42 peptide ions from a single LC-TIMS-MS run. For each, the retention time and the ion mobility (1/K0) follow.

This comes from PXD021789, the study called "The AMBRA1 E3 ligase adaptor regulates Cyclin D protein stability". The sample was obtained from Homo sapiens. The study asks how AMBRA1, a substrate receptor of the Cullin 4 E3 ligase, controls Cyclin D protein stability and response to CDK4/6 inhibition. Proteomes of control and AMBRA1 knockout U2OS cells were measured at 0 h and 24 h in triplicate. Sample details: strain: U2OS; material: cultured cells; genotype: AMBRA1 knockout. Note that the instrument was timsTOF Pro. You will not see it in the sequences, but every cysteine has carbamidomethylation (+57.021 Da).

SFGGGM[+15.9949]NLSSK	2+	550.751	6.5	0.867
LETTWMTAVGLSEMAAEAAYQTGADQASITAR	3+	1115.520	39.4	1.128
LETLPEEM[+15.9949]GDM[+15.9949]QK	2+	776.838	10.9	1.008
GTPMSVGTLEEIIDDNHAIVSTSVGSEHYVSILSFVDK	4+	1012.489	38.3	1.023
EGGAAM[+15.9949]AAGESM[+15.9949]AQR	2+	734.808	1.3	0.978
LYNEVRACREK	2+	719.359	8.0	1.018
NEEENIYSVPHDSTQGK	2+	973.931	11.3	1.147
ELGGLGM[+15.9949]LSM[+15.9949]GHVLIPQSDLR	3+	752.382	24.8	0.941
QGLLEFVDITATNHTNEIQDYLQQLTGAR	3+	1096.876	39.1	1.098
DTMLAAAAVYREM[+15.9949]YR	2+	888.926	20.0	1.203
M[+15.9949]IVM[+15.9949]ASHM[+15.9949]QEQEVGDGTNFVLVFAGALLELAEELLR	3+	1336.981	47.4	1.252
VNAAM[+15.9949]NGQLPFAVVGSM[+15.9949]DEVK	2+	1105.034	23.0	1.237
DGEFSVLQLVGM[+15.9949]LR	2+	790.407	36.2	1.029
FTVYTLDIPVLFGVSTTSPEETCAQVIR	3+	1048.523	39.5	1.090
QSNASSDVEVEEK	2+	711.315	5.2	0.980
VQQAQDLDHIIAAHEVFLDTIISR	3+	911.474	32.7	1.070
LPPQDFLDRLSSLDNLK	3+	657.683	31.0	0.871
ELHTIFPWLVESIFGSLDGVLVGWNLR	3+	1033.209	47.1	1.079
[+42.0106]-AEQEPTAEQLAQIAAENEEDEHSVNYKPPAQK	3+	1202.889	23.7	1.162
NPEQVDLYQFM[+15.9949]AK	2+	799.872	19.7	1.066
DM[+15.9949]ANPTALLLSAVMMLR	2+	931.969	46.0	1.159
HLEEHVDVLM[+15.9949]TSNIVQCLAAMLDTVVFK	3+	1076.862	46.9	1.149
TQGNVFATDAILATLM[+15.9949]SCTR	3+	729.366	32.3	0.983
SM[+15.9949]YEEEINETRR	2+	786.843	8.7	1.055
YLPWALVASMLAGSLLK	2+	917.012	47.0	1.177
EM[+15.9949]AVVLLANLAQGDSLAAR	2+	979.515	29.5	1.195
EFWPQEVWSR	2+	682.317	25.0	0.961
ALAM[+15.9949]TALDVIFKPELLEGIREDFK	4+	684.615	36.6	0.942
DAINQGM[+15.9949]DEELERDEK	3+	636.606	9.7	0.877
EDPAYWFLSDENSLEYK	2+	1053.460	29.7	1.205
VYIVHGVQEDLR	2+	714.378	15.5	1.022
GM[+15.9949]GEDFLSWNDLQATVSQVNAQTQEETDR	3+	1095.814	31.9	1.083
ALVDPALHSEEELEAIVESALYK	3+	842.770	38.8	1.090
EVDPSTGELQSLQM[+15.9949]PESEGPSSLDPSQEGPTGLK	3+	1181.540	22.9	1.092
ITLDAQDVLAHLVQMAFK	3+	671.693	43.0	0.955
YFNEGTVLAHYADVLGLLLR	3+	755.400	41.6	0.945
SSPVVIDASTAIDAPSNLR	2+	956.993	22.5	1.186
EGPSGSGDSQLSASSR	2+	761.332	5.8	0.993
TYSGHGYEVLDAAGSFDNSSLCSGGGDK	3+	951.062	21.0	1.020
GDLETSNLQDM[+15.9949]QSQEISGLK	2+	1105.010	17.6	1.212
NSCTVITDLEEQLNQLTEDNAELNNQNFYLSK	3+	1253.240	39.5	1.167
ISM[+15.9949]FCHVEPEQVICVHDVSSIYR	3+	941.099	22.9	1.078